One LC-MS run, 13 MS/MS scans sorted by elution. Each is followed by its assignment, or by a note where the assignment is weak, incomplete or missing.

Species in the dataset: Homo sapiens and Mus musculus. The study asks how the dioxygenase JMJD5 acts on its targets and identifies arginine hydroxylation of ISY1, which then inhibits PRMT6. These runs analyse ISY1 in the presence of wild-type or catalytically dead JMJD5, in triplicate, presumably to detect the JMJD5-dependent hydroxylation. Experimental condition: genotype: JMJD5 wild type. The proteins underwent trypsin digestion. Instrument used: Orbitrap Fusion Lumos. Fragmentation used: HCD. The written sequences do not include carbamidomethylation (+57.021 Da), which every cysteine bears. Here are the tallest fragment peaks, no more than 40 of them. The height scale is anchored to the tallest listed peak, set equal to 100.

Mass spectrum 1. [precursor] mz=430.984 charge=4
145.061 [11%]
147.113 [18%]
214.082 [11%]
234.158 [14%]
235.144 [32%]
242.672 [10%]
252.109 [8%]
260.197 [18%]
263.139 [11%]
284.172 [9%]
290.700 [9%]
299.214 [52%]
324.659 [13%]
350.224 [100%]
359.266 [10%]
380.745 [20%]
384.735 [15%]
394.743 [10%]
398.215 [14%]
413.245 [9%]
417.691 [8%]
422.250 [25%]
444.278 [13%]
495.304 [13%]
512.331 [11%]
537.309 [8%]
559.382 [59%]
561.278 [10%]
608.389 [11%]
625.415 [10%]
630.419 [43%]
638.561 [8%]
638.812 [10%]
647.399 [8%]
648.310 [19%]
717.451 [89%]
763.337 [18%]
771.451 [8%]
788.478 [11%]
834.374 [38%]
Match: KRNLLYVADSYNHK
Reliability: 99%
Calculated monoisotopic mass: 1719.9057 Da
Backbone bonds with an ion: 10 of 13
Protein match: NHL repeat-containing protein 2 (NHLRC2, Q8NBF2)
Location: 485-498
Peak labels: 147.113 y1+; 284.172 y2+; 398.215 y3+; 561.278 y4+; 648.310 y5+; 324.659 y5++; 763.337 y6+; 834.374 y7+; 417.691 y7++; 512.331 b4+; 625.415 b5+; 788.478 b6+; 394.743 b6++; 444.278 b7++; 537.309 b9++; 495.304 b4-NH3+; 608.389 b5-NH3+; 771.451 b6-NH3+
Apparently also in the isolation window: GSSASLVLK/2 at m/z 431.26, with 145.061 b2+; 260.197 y2+; 359.266 y3+; 559.382 y5+; 630.419 y6+; 717.451 y7+

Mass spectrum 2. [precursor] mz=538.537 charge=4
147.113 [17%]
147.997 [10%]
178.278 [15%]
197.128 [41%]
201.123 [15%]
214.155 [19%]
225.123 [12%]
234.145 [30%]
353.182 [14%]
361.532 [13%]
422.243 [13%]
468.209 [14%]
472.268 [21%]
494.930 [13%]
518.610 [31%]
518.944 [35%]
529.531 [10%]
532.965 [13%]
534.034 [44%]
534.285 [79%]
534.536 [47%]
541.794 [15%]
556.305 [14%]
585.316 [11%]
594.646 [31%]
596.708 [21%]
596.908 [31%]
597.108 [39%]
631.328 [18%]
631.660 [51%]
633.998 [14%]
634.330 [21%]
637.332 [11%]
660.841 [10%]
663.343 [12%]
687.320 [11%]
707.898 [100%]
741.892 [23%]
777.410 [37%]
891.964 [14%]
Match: QLQDIATLADQRRAAHESK
Reliability: 90%
Calculated monoisotopic mass: 2150.1192 Da
Backbone bonds with an ion: 8 of 18
Peak labels: 147.113 y1+; 234.145 y2+; 541.794 y9++; 361.532 y9+++; 741.892 y13++; 494.930 y13+++; 777.410 y14++; 518.610 y14+++; 556.305 y15+++; 594.646 y16+++; 637.332 y17+++; 225.123 b2-NH3+; 353.182 b3-NH3+; 468.209 b4-NH3+; 214.155 a2+; 534.034 p-H2O++++; 534.285 p-NH3++++; 518.944 y14+++ 13C; 534.536 p-NH3++++ 13C

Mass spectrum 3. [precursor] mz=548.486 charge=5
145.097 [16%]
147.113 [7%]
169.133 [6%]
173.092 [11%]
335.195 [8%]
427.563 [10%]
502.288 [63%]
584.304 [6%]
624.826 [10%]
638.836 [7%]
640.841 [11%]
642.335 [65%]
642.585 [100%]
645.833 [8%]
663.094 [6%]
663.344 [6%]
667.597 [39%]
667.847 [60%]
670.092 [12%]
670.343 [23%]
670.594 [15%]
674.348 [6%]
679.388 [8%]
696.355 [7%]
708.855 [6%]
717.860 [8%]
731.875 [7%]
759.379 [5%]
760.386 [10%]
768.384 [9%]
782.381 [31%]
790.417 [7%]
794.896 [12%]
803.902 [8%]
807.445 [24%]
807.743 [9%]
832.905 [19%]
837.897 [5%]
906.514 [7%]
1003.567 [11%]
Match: ATALPARRAEYFDGSEPVQNRVYK
Reliability: 90%
Calculated monoisotopic mass: 2737.3936 Da
Backbone bonds with an ion: 10 of 23
Peak labels: 147.113 y1+; 679.388 y5+; 807.445 y6+; 906.514 y7+; 1003.567 y8+; 502.288 y8++; 335.195 y8+++; 638.836 y11++; 696.355 y12++; 173.092 b2+; 731.875 b13++; 760.386 b14++; 803.902 b15++; 790.417 y6-NH3+; 794.896 b15-H2O++; 145.097 a2+

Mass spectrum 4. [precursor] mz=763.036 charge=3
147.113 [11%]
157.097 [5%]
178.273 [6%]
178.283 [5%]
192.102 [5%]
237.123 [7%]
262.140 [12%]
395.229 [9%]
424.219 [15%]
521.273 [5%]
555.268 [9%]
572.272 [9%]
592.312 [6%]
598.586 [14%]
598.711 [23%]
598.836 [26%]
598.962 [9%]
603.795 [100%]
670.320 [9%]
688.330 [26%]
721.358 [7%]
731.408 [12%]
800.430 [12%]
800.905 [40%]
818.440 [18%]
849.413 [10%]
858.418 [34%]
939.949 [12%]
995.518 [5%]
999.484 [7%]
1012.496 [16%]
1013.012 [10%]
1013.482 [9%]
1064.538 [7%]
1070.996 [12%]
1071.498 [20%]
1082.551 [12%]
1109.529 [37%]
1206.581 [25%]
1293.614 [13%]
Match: RNATSPQVQRPSFMDYFDK
Reliability: 90%
Calculated monoisotopic mass: 2286.0852 Da
Backbone bonds with an ion: 5 of 18
Peak labels: 147.113 y1+; 262.140 y2+; 572.272 y4+; 800.905 b14++; 858.418 b15++; 939.949 b16++; 1013.482 b17++; 1070.996 b18++; 849.413 b15-H2O++; 1071.498 b18++ 13C
Apparently also in the isolation window: YTPPTQPPISPPYQEACTLK/3 at m/z 763.38, with 521.273 y4+; 592.312 y5+; 688.330 b6+; 721.358 y6+; 995.518 b9+; 1082.551 b10+; 1109.529 y9+; 1206.581 y10+; 1293.614 y11+

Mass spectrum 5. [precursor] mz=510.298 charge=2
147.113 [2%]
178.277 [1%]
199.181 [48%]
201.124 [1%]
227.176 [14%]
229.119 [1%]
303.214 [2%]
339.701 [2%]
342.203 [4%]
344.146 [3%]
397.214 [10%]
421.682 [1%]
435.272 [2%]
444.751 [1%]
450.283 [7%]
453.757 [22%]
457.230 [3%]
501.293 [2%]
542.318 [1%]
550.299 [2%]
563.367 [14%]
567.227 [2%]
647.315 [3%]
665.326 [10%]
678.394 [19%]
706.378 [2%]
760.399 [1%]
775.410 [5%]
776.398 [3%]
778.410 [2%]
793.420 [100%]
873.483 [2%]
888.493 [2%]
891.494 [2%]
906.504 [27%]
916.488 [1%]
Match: LLDDLFRK
Reliability: 99%
Calculated monoisotopic mass: 1018.5811 Da
Backbone bonds with an ion: 7 of 7
Peak labels: 147.113 y1+; 303.214 y2+; 450.283 y3+; 563.367 y4+; 678.394 y5+; 339.701 y5++; 793.420 y6+; 397.214 y6++; 906.504 y7+; 453.757 y7++; 227.176 b2+; 342.203 b3+; 457.230 b4+; 873.483 b7+; 775.410 y6-H2O+; 776.398 y6-NH3+; 888.493 y7-H2O+; 444.751 y7-H2O++; 199.181 a2+; 501.293 p-H2O++; 201.124 internal LD-CO; 229.119 internal LD; 344.146 internal LDD

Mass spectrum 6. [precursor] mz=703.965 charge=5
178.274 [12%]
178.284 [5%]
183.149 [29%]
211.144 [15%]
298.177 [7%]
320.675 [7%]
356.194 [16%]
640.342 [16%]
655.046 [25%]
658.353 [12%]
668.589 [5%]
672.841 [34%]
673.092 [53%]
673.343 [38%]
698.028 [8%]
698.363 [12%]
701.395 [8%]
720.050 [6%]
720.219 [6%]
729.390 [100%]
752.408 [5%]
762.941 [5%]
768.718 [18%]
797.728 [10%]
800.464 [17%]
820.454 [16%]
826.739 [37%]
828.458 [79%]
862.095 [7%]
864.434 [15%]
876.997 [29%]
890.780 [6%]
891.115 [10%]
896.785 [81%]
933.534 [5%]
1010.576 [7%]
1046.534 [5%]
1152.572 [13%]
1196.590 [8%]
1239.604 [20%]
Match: (ac)-SRTLASAVPLSSPDYYERLGQLQHGLRDSEK
Reliability: 90%
Calculated monoisotopic mass: 3514.7805 Da
Backbone bonds with an ion: 8 of 30
Protein match: Centrosomal protein kizuna (KIZ, Q2M2Z5)
Location: 2-32
Peak labels: 1046.534 y17++; 698.028 y17+++; 1152.572 y19++; 768.718 y19+++; 797.728 y20+++; 1239.604 y21++; 826.739 y21+++; 864.434 y22+++; 896.785 y23+++; 658.353 b6+; 729.390 b7+; 828.458 b8+; 640.342 b6-H2O+; 320.675 b6-H2O++; 356.194 b7-H2O++; 701.395 a7+; 800.464 a8+; 183.149 internal PL-CO; 211.144 internal PL; 298.177 internal PLS; 698.363 y17+++ 13C

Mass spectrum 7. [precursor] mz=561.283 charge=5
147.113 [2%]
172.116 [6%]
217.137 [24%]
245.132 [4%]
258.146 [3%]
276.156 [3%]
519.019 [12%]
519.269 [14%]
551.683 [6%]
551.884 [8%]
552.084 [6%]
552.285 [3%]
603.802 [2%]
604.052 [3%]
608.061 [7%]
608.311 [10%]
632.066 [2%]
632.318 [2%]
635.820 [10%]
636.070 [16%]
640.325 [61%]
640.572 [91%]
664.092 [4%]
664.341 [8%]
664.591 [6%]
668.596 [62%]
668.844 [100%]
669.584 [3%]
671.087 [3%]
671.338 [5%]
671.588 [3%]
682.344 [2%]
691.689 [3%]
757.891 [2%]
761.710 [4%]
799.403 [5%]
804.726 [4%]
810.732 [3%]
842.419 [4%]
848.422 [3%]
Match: MLEQLDMRRDVQEIFRMTPHEK
Reliability: 60%
Peak labels: 147.113 y1+; 276.156 y2+; 757.891 y12++; 691.689 y16+++; 245.132 b2+; 258.146 y2-H2O+; 635.820 y10-NH3++; 217.137 a2+

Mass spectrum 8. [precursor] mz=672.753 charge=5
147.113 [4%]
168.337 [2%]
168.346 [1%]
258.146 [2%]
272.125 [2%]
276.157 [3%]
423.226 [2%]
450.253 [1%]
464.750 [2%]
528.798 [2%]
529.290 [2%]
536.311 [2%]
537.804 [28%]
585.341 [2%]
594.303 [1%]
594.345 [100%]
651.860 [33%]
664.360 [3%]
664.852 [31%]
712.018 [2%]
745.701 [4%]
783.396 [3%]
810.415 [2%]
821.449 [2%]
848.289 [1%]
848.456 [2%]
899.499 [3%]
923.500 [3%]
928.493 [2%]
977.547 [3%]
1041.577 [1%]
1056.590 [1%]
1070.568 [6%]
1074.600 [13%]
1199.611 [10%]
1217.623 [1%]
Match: QTRLTAIDILTTCAADIQRQRFLHCTEK
Reliability: 60%
Peak labels: 147.113 y1+; 276.157 y2+; 712.018 y17+++; 745.701 y18+++; 783.396 y19+++; 899.499 b8+; 450.253 b8++; 258.146 y2-H2O+

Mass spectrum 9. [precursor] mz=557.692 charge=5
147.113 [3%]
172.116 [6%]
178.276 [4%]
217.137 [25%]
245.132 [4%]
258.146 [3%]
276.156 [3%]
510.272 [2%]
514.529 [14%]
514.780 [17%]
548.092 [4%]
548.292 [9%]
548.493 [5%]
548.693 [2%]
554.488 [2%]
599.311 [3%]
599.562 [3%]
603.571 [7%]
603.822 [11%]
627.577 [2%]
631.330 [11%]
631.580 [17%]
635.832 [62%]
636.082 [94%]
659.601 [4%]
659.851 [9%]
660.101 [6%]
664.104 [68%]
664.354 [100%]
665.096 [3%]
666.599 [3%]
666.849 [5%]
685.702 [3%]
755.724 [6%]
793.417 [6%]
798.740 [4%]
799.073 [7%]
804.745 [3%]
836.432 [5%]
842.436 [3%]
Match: MLEQLDMRRDVQEIFRLTPHEK
Reliability: 60%
Peak labels: 147.113 y1+; 276.156 y2+; 510.272 y4+; 685.702 y16+++; 245.132 b2+; 258.146 y2-H2O+; 217.137 a2+

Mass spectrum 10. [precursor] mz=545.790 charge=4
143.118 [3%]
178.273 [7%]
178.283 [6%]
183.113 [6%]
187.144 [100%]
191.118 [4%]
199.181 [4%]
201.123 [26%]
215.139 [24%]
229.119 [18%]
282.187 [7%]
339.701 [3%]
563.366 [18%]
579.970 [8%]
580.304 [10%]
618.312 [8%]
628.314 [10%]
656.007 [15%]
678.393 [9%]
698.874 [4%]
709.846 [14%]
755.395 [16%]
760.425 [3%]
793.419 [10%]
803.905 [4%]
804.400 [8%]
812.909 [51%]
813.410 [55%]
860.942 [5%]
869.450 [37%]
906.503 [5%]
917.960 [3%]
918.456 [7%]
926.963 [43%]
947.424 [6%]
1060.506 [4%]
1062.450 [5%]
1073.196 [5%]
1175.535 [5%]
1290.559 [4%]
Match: TLLDIDNTRMTLDDFRIK
Reliability: 99%
Calculated monoisotopic mass: 2179.1307 Da
Backbone bonds with an ion: 9 of 17
Protein match: Keratin, type I cytoskeletal 9 (KRT9, P35527)
Location: 225-242
Peak labels: 563.366 y4+; 282.187 y4++; 678.393 y5+; 339.701 y5++; 793.419 y6+; 906.503 y7+; 755.395 y12++; 812.909 y13++; 869.450 y14++; 579.970 y14+++; 926.963 y15++; 618.312 y15+++; 656.007 y16+++; 215.139 b2+; 803.905 y13-H2O++; 804.400 y13-NH3++; 860.942 y14-NH3++; 917.960 y15-H2O++; 918.456 y15-NH3++; 187.144 a2+; 201.123 internal LD-CO; 229.119 internal LD; 580.304 y14+++ 13C; 813.410 y13++ 13C

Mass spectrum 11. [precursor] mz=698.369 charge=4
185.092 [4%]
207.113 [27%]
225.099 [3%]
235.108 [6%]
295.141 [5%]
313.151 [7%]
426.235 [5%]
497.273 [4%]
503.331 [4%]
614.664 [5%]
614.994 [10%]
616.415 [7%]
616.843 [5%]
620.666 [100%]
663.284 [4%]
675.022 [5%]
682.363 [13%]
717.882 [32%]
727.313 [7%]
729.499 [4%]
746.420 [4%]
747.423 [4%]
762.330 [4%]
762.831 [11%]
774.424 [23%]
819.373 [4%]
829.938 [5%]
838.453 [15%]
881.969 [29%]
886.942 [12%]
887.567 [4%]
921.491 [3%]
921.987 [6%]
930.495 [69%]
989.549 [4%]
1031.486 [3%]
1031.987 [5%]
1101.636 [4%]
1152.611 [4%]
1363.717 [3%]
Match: QAEFGRREIEIAEQDMSALISLRK
Reliability: 60%
Peak labels: 503.331 y4+; 616.415 y5+; 729.499 y6+; 887.567 y8+; 1031.486 b18++; 1031.987 b18++ 13C

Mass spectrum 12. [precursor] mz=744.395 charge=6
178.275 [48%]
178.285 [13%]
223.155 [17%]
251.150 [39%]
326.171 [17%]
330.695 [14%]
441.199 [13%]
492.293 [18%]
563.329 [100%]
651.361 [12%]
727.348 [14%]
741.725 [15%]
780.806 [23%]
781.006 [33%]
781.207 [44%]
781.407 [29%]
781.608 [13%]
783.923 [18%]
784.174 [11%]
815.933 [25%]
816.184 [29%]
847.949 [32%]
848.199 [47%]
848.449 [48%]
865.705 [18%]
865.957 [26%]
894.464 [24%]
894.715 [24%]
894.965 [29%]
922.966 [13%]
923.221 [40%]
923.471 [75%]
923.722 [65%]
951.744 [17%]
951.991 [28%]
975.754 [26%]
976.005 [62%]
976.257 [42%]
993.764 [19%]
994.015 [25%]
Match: HLLQAPLDDAQEILQARFPMPRYINTEHGGSQARFLLSK
Reliability: 60%
Peak labels: 251.150 b2+; 492.293 b4+; 563.329 b5+; 330.695 b6++; 951.991 y17-H2O++; 223.155 a2+

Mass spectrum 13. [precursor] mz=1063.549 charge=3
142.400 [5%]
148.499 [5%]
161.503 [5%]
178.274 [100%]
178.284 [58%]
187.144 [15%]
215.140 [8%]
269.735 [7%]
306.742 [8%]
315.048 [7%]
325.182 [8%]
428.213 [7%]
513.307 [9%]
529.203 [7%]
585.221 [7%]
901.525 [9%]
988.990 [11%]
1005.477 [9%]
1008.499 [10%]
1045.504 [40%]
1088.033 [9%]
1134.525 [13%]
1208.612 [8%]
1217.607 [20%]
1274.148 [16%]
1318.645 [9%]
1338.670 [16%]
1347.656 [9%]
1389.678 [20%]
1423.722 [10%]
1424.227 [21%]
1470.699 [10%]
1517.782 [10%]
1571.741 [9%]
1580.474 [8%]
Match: TLQGLEIELQSQLSMKAALEDTLAETEAR
Reliability: 90%
Calculated monoisotopic mass: 3187.6282 Da
Backbone bonds with an ion: 11 of 28
Protein match: Keratin, type I cytoskeletal 19 (KRT19, P08727)
Location: 302-330
Peak labels: 1005.477 y9+; 1134.525 y10+; 1318.645 y12+; 1389.678 y13+; 1517.782 y14+; 988.990 y18++; 1217.607 y22++; 1274.148 y23++; 1338.670 y24++; 1423.722 y26++; 215.140 b2+; 513.307 b5+; 1088.033 y20-NH3++; 1208.612 y22-H2O++; 325.182 b3-H2O+; 187.144 a2+; 428.213 internal QGLE; 1424.227 y26++ 13C